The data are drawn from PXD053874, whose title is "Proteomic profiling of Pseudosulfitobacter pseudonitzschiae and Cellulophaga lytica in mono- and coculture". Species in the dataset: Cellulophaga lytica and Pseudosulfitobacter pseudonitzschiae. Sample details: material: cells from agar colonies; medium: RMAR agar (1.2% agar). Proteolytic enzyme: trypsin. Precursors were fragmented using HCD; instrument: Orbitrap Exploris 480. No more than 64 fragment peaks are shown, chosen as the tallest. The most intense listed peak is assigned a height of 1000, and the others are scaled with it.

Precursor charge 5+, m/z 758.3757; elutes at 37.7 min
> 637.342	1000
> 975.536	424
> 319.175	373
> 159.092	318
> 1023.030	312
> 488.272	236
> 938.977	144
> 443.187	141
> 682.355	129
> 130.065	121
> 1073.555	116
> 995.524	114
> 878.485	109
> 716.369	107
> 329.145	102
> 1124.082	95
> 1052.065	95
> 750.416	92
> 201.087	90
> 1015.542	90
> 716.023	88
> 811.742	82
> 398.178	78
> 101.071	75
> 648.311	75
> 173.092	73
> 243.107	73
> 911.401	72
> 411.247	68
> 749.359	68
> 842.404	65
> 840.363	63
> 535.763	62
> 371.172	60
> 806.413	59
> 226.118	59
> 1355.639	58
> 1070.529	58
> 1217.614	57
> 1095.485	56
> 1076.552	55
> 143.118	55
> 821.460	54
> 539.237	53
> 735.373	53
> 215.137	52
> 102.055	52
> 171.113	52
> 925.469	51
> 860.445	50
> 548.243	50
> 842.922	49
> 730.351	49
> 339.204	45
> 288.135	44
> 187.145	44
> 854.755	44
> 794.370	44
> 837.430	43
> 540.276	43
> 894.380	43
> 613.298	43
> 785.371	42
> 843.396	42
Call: AEQNPWNATTLEWTTPVEHIHGNWPGAIPEVHR - 0.99
Modified residues: none
Calculated monoisotopic mass: 3786.8291 Da
Precursor mass error: +3.4 ppm
Intensity explained: 69%
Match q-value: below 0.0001
Protein match: Cytochrome c oxidase subunit I (Celly_1863, F0RCI9)
Location: 532-564
Protein's organism: Cellulophaga lytica
Measured neutral mass: 3786.842 Da
Residues the ladder does not order: A1-E2, P5-N7, T9-L11, P16-E18, H19-I20, H21-W24, A27-I28, P29-E30, V31-R33
Identified fragments:
> 637.342	1000 [y5]
> 975.536	424 [y9]
> 319.175	373 [y5 2+]
> 159.092	318 [imm W]
> 1023.030	312 [y18 2+]
> 488.272	236 [y9 2+]
> 938.977	144 [unassigned]
> 443.187	141 [b4]
> 682.355	129 [y18 3+]
> 130.065	121 [unassigned]
> 1073.555	116 [y19 2+]
> 995.524	114 [unassigned]
> 878.485	109 [y8]
> 716.369	107 [unassigned]
> 329.145	102 [b3]
> 1124.082	95 [y20 2+]
> 1052.065	95 [unassigned]
> 750.416	92 [unassigned]
> 201.087	90 [b2]
> 1015.542	90 [unassigned]
> 716.023	88 [unassigned]
> 811.742	82 [y21 3+]
> 398.178	78 [unassigned]
> 101.071	75 [imm Q]
> 648.311	75 [unassigned]
> 173.092	73 [a2]
> 243.107	73 [internal QN]
> 911.401	72 [b8]
> 411.247	68 [y3]
> 749.359	68 [unassigned]
> 842.404	65 [unassigned]
> 840.363	63 [b7]
> 535.763	62 [unassigned]
> 371.172	60 [unassigned]
> 806.413	59 [unassigned]
> 226.118	59 [internal PGA]
> 1355.639	58 [b12]
> 1070.529	58 [unassigned]
> 1217.614	57 [unassigned]
> 1095.485	56 [b10-H2O]
> 1076.552	55 [unassigned]
> 143.118	55 [unassigned]
> 821.460	54 [y7]
> 539.237	53 [unassigned]
> 735.373	53 [y13 2+]
> 215.137	52 [internal TL]
> 102.055	52 [imm E]
> 171.113	52 [unassigned]
> 925.469	51 [unassigned]
> 860.445	50 [y15 2+]
> 548.243	50 [unassigned]
> 842.922	49 [unassigned]
> 730.351	49 [unassigned]
> 339.204	45 [internal PGAI]
> 288.135	44 [internal WT]
> 187.145	44 [internal TL-CO]
> 854.755	44 [y22 3+]
> 794.370	44 [unassigned]
> 837.430	43 [unassigned]
> 540.276	43 [unassigned]
> 894.380	43 [b8-NH3]
> 613.298	43 [unassigned]
> 785.371	42 [unassigned]
> 843.396	42 [unassigned]